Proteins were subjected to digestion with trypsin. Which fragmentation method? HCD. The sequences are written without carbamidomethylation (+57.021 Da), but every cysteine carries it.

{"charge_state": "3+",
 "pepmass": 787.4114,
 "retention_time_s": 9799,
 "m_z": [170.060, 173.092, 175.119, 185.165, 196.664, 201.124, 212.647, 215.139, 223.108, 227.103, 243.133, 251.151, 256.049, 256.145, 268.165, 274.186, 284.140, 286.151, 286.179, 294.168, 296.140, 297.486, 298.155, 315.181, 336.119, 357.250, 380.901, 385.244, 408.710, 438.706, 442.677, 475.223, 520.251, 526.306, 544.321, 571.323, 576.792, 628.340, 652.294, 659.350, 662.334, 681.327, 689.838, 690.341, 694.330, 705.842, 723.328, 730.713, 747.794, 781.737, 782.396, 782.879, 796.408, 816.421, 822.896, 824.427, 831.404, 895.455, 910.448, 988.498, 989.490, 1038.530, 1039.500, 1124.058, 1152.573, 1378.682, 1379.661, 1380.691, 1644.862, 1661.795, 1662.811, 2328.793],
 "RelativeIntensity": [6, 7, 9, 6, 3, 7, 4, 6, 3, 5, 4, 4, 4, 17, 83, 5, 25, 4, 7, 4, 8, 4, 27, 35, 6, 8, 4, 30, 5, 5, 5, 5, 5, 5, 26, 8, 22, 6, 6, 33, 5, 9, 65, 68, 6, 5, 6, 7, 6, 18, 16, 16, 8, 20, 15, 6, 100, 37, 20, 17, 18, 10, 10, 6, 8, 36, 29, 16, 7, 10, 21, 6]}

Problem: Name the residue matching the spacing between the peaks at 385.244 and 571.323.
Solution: Observed 186.079, residue mass 186.079, matched to tryptophan (W).

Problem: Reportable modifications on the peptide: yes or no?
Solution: Nope.

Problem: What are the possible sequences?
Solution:
- ATLVWKPWPELENHDLQQR | very high

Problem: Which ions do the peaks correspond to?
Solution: 173.092: b2, 175.119: y1, 215.139: internal-TL, 227.103: internal-PE, 243.133: internal-EL, 256.145: internal-PW-CO, 268.165: b3-H2O, 284.140: internal-PW, 286.151: y2-NH3, 286.179: b3, 315.181: internal-WK, 357.250: a4, 385.244: b4, 520.251: y8++, 526.306: y4-H2O, 544.321: y4, 571.323: b5, 576.792: y9++, 659.350: y5, 681.327: y11-NH3++, 689.838: y11++, 690.341: y11++ isotope, 781.737: p-NH3+++, 782.879: y12++, 796.408: y6, 822.896: y13-NH3++, 831.404: y13++, 895.455: y14++, 910.448: y7, 988.498: y15++, 1039.500: y8, 1152.573: y9, 1378.682: y11, 1661.795: y13

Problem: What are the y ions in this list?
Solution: y1, y4, y5, y6, y7, y8, y9, y11, y12, y13, y14 and y15.

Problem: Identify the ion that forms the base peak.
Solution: The peak at m/z 831.404 is y13++: the last 13 residues (PWPELENHDLQQR), charge 2+.

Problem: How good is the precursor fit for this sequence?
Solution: The theoretical value, m/z 787.4097, yields a relative error of +2.1 ppm.